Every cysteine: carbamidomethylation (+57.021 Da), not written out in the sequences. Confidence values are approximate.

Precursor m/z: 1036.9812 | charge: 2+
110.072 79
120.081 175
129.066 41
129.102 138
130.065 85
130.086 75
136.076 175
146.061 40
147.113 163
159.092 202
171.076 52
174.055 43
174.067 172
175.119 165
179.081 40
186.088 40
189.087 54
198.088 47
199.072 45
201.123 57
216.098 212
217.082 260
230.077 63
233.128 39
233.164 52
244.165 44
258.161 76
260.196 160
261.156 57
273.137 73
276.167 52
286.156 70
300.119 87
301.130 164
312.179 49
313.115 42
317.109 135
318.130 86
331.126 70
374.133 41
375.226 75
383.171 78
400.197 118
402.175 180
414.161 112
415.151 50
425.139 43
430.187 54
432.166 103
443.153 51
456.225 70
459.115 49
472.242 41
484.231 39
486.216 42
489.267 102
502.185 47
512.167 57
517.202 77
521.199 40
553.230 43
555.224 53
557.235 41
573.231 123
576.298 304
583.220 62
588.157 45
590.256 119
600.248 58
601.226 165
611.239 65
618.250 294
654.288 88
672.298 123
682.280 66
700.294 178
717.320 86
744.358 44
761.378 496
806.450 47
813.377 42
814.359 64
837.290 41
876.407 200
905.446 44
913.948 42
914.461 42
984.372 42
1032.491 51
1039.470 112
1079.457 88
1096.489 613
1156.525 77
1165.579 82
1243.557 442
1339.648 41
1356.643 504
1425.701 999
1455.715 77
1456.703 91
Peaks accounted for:
120.081  immonium F
129.102  y(1)-H2O
130.086  y(1)-NH3
136.076  immonium Y
147.113  y(1)
159.092  immonium W
186.088  internal GQ
189.087  a(2)
198.088  internal TN-H2O
199.072  b(2)-H2O
216.098  internal TN
217.082  b(2)
230.077  internal ND
258.161  internal WV-CO
260.196  y(2)
286.156  internal WV
300.119  b(3)-H2O
301.130  internal NW
313.115  internal DTN-H2O
317.109  internal SND
318.130  b(3)
331.126  internal DTN
375.226  y(3)
400.197  internal NWV
402.175  internal TNW
414.161  b(4)-H2O
472.242  y(4)-NH3
489.267  y(4)
517.202  internal DTNW
576.298  y(5)
590.256  a(5)
601.226  b(5)-NH3
618.250  b(5)
700.294  b(6)-NH3
717.320  b(6)
744.358  y(7)-NH3
761.378  y(7)
813.377  b(7)-NH3
876.407  y(8)
1039.470  y(9)
1079.457  y(10)-NH3
1096.489  y(10)
1243.557  y(11)
1356.643  y(12)
1455.715  y(13)
Suggested sequence: TDTNWVLFGYDGQSNDLK, probability 99%
Precursor error: -0.4 ppm | Bonds covered: 14 of 17 | Neutral mass: 2071.948 Da | Order not shown by the fragments: T1-D2, N4-W5, G12-Q13

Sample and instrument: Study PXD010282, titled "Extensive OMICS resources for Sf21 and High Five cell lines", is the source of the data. The study's record names Spodoptera frugiperda and Trichoplusia ni. Recorded for this sample: strain: Sf21; material: cells; extract: tryptic peptides, high pH reversed-phase prefractionated; method: MaxQuant Andromeda peak list, HCD FTMS. The digestion used trypsin. Fragments with a clear isotope pattern were recalculated as singly charged ions.